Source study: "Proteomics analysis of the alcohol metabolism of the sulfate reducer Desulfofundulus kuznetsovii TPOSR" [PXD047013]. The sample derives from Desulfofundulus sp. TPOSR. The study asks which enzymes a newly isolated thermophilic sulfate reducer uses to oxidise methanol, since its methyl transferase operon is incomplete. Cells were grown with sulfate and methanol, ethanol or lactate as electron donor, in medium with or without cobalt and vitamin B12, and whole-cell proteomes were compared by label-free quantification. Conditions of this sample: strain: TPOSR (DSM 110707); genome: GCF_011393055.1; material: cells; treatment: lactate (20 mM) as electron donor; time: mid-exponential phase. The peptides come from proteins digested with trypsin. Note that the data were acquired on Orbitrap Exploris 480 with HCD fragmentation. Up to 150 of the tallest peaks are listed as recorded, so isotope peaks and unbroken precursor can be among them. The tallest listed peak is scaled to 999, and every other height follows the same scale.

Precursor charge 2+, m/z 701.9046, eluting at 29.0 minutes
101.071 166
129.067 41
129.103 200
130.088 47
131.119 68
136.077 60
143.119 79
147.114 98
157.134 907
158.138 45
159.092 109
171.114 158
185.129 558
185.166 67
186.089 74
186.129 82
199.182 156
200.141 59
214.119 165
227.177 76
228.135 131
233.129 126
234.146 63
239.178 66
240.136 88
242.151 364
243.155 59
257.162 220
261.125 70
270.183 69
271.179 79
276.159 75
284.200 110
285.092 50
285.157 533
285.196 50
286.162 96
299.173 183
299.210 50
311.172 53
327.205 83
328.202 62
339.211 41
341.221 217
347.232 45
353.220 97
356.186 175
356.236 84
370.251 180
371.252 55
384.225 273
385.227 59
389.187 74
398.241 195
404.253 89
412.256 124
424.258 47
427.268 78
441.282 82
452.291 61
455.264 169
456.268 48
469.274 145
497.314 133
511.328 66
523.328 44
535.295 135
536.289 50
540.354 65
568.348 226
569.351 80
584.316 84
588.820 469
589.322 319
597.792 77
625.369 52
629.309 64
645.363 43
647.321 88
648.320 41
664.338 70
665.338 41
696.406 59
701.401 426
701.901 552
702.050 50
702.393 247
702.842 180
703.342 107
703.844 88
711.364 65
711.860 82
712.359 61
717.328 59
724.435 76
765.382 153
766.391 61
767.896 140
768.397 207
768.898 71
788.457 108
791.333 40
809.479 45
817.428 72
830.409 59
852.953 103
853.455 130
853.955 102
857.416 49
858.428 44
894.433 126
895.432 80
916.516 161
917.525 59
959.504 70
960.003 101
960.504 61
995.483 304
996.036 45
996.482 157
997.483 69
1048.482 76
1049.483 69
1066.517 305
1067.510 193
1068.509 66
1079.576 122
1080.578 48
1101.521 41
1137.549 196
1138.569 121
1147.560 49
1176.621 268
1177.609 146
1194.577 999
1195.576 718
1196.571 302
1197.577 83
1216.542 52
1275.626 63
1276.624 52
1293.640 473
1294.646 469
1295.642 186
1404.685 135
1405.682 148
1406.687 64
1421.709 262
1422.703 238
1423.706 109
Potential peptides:
  ILPYQEQALLSK (0.90)
Modified residues: none
Precursor mass error: +5.6 ppm
Share of listed intensity explained: 13%
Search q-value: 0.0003
Source protein: DNA polymerase I (polA, A0A1M6FAG6)
Protein positions: 230-241
Neutral mass: 1401.795 Da
Order not fixed by the main ion series: E6-L9
Peaks accounted for:
- prec++, 701.90
- y10++, 588.82
- y10++ M+1, 589.32
- y1-H2O+, 129.10
- Imm-Q, 101.07
- y8+, 916.52
- a2+, 199.18
- y9+, 1079.58
- y7+, 788.46
- y1+, 147.11
- b2+, 227.18
- y2+, 234.15
- Imm-Y, 136.08
- y8+ M+1, 917.53
- y9+ M+1, 1080.58
- y1-NH3+, 130.09
- y3+, 347.23
- y11++, 645.36
Likely also present: LAGGVAVIQVGAATETEMKEK (3+), giving b2+ 185.13, b3+ 242.15, y2+ 276.16, b4+ 299.17, b5+ 398.24, y3+ 404.25, y4+ 535.30, b7+ 568.35, y5+ 664.34, y6+ 765.38, y7+ 894.43, y8+ 995.48, y9+ 1066.52, y10+ 1137.55, y11+ 1194.58, y12+ 1293.64, y13+ 1421.71